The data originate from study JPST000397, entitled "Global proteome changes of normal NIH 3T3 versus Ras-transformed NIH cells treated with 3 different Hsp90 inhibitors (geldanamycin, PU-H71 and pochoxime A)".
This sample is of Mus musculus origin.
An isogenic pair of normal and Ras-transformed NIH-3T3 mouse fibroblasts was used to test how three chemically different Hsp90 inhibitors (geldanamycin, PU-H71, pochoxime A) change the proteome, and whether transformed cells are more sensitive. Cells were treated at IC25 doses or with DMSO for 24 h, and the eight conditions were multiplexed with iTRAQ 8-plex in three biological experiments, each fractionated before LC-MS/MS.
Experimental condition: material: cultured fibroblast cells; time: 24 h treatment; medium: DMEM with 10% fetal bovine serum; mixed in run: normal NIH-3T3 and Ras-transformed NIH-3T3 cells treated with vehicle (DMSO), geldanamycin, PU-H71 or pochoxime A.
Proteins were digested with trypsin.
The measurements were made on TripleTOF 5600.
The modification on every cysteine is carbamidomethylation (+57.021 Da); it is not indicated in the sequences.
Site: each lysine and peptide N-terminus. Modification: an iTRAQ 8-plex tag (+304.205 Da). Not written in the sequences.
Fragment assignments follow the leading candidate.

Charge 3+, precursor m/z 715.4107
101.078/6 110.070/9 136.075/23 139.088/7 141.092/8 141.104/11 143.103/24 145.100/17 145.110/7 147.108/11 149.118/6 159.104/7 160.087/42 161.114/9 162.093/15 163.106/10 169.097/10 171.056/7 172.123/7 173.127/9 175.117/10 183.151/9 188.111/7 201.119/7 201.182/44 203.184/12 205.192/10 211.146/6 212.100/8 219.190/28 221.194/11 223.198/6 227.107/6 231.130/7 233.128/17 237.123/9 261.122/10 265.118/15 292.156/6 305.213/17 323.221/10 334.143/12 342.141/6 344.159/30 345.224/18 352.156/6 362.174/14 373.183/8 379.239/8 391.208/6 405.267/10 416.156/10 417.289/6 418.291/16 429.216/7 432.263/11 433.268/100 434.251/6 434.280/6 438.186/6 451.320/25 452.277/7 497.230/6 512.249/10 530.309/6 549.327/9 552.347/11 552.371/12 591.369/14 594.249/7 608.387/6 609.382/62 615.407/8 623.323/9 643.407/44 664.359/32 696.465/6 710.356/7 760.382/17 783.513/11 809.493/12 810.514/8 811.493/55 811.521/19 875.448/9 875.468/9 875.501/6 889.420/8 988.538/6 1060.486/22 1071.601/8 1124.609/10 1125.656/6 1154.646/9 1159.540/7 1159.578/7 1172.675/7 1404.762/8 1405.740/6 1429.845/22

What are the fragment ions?
451.32: y_1 +K | 552.37: y_2 +T | 609.38: y_3 +G | 809.49: y_5 +SI | 1404.76: y_10 | 433.27: b_1 +Q | 643.41: b_3 +PL | 811.49: b_5 +PA | 1071.60: b_7 +PY | 1172.68: b_8 +T | 591.37: y_3-H2O | 1154.65: b_8-H2O | 1405.74: b_10-NH3 | 615.41: a_3 | 136.08: imm(Y) | 305.21: tag ion

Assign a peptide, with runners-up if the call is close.
1. QPLPAPYTYSIGTK (confidence 99%)
Further peaks fit a co-eluting peptide: IMDPNIVGNEHYDVAR (3+), giving 175.12: y_1 | 345.22: y_3 | 664.36: b_3 | 988.54: b_6 | 1159.54: y_10